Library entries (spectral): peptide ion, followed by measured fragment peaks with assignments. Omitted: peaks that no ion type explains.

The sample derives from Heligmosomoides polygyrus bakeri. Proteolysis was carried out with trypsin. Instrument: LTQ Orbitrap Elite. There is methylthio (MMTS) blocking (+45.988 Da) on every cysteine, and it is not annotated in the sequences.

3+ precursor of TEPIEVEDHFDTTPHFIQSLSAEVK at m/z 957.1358
147.11 3 y1
183.15 4 internal PI-CO
203.10 9 a2
211.14 3 internal PI
231.10 9 b2
235.12 1 internal PH
246.18 4 y2
328.15 3 b3
340.19 5 internal EPI
439.25 2 internal PIEV
533.29 1 y5
570.28 2 b5
678.37 8 y12++
683.33 1 internal PIEVED
733.41 2 y7
779.42 3 y14++
848.09 2 y22+++
861.47 3 y8
880.44 100 y23+++
910.47 2 y16++
923.45 2 y24+++
948.43 2 b16++
951.13 3 precursor-H2O+++
974.55 3 y9
978.99 5 y17++
1004.97 1 b17++
1036.51 4 y18++
1101.03 7 y19++
1121.62 3 y10
1150.56 8 y20++
1206.08 2 y21-H2O++
1215.08 10 y21++
1271.63 3 y22++
1312.60 4 b23++
1320.15 15 y23++
1355.73 2 y12
ID confidence: 0.99

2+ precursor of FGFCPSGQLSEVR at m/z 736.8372
120.08 52 F immonium
177.10 3 a2
205.10 17 b2
242.12 1 internal PSG
269.08 7 internal FC-CO
297.07 3 internal FC
324.17 2 a3
352.17 43 b3
354.09 5 internal GFC
370.17 2 internal PSGQ
473.17 8 a4
477.75 2 y9-H2O++
486.76 50 y9++
490.26 8 y4
501.16 4 b4
552.25 2 y10-H2O++
561.26 18 y10++
603.35 7 y5
727.83 2 precursor-H2O++
731.41 3 y6
788.43 11 y7
875.46 15 y8
972.51 100 y9
1121.51 24 y10
1268.58 3 y11
1325.60 4 y12
ID confidence: 0.99

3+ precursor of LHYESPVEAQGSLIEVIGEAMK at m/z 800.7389
102.05 9 E immonium
147.11 9 y1
186.09 5 internal QG
200.10 17 internal AQ
243.13 9 internal IE
278.15 9 y2
311.13 6 internal EAQ-H2O
329.15 5 internal EAQ
342.20 5 internal IEV
349.19 18 y3
355.17 9 b6-H2O++
364.17 19 b6++
413.71 8 b7++
414.21 12 b3
478.23 60 y4
513.75 33 b9++
535.26 54 y5
543.26 10 b4
577.78 17 b10++
597.28 5 b11-H2O++
606.29 29 b11++
612.28 10 b5-H2O
630.29 31 b5
640.80 33 b12-H2O++
648.34 41 y6
649.80 17 b12++
678.86 9 y13-H2O++
697.34 24 b13-H2O++
706.35 10 b13++
727.34 7 b6
747.41 41 y7
762.89 9 b14++
818.40 4 b15-H2O++
826.41 53 b7
858.43 8 y8-H2O
876.45 100 y8
955.45 61 b8
989.53 93 y9
1026.49 40 b9
1102.62 26 y10
1154.55 15 b10
1189.65 20 y11
1211.57 9 b11
1228.67 5 y12-H2O
1246.67 56 y12
1280.59 22 b12-H2O
1298.60 14 b12
1357.70 6 y13-NH3
1374.73 10 y13
1393.67 6 b13-H2O
1411.68 12 b13
1445.77 5 y14
ID confidence: 0.99

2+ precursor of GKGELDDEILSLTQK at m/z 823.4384
101.07 25 Q immonium
129.10 82 y1-H2O
147.11 37 y1
169.10 8 b2-NH3
173.13 100 internal LS-CO
186.12 58 b2
201.12 29 internal LS
230.11 13 internal TQ
258.14 17 y2-NH3
275.17 22 y2
372.19 29 b4
376.22 44 y3
489.30 17 y4
576.34 44 y5
689.41 32 y6
802.50 17 y7
814.43 66 precursor-H2O++
844.37 18 b8
931.55 19 y8
957.46 23 b9
1046.57 31 y9
1070.53 24 b10
1161.60 49 y10
1270.65 19 b12
1274.69 37 y11
1460.75 68 y13
ID confidence: 0.99

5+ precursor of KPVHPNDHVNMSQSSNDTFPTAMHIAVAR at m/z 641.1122
120.08 23 F immonium
230.08 4 internal ND
356.20 16 y10+++
405.22 3 y11+++
416.26 8 y4
434.75 5 y8++
485.27 10 y9++
529.35 6 y5
533.80 100 y10++
569.79 10 b10++
607.33 25 y11++
629.96 7 b17+++
663.64 6 b18+++
666.41 8 y6
669.82 11 b12-H2O++
678.83 14 b12++
715.37 7 y13++
733.85 8 b13-H2O++
742.86 15 b13++
772.39 6 y14++
777.37 10 b14-H2O++
786.37 8 b14++
797.45 4 y7
820.88 7 b15-H2O++
829.89 4 b15++
868.49 4 y8
886.91 4 b16++
944.42 5 b17++
969.54 3 y9
985.94 8 b18-H2O++
994.95 5 b18++
1066.58 12 y10
ID confidence: 0.99

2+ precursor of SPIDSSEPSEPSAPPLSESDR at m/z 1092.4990
157.10 4 a2
175.12 4 y1
185.09 7 b2
296.12 2 internal SEP-H2O
298.18 7 b3
314.13 3 internal SEP
326.17 9 internal PID
377.18 6 y3
395.19 2 b4-H2O
413.20 22 b4
472.24 2 a5
482.22 5 b5-H2O
500.23 15 b5
506.22 4 y4
569.26 14 b6-H2O
578.29 2 y11++
587.27 6 b6
593.25 10 y5
629.28 4 internal PIDSSE
688.31 7 a7
698.30 36 b7-H2O
716.31 47 b7
726.33 3 y14-NH3++
734.85 12 y14++
799.37 2 y15++
803.39 9 y7
813.37 4 b8
900.44 95 y8
971.48 9 y9
1001.44 2 a10
1011.43 14 b10-H2O
1029.44 28 b10
1048.99 3 y20++
1058.51 5 y10
1083.49 14 precursor-H2O++
1137.55 2 y11-H2O
1155.56 90 y11
1213.53 3 b12
1266.55 11 b13-H2O
1284.57 25 b13
1371.64 6 y13
1381.60 2 b14
1450.68 4 y14-H2O
1468.69 100 y14
1597.74 8 y15
1684.77 6 y16
1771.81 4 y17
1886.81 4 y18
ID confidence: 0.99